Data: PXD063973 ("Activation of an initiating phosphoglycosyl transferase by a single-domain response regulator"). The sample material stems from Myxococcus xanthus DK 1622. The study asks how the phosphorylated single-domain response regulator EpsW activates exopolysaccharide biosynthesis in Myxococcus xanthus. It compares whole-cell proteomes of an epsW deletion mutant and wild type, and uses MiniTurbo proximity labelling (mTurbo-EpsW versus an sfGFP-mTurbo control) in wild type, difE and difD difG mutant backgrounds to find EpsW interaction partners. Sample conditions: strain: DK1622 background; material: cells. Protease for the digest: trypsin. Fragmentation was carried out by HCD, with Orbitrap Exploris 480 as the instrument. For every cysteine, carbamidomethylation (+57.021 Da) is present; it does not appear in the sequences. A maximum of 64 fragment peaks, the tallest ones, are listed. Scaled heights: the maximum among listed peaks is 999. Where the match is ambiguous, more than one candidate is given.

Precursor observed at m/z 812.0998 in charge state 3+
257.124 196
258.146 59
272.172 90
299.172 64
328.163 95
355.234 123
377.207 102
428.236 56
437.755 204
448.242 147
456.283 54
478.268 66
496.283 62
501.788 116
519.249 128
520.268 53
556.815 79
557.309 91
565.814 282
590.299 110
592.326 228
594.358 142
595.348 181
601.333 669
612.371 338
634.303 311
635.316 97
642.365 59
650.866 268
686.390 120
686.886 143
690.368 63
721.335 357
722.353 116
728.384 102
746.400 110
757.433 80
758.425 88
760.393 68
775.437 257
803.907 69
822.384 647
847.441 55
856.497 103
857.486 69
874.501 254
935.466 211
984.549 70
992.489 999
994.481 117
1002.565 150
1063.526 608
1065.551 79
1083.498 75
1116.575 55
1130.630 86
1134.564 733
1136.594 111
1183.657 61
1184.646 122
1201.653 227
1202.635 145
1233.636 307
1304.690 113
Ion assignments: 377.21 (y3), 448.24 (y4), 634.30 (y6), 721.34 (y7), 822.38 (y8), 935.47 (y9), 992.49 (y10), 1063.53 (y11), 1134.56 (y12), 1233.64 (y13), 1304.69 (y14), 355.23 (b3), 456.28 (b4), 612.37 (b6), 775.44 (b7), 874.50 (b8), 1002.57 (b9), 1130.63 (b10), 1201.65 (b11), 258.15 (y2-H2O), 496.28 (b5-NH3), 594.36 (b6-H2O), 595.35 (b6-NH3), 757.43 (b7-H2O), 856.50 (b8-H2O), 857.49 (b8-NH3), 984.55 (b9-H2O), 1183.66 (b11-H2O), 1184.65 (b11-NH3), 257.12 (int QQ), 299.17 (int QAV), 328.16 (int QQA)
Possible peptides: {"QILTGVYVQQAVAAGLTSGEATEK": "almost certain"}
PTMs: none | Chemical formula: C106H176N28O37 | Matched intensity: 64% | Bond coverage: 17 of 23 | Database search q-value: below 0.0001 | Species: Myxococcus xanthus | Order not fixed by the main ion series: Q1-L3, G5-V6, G19-E20, T22-K24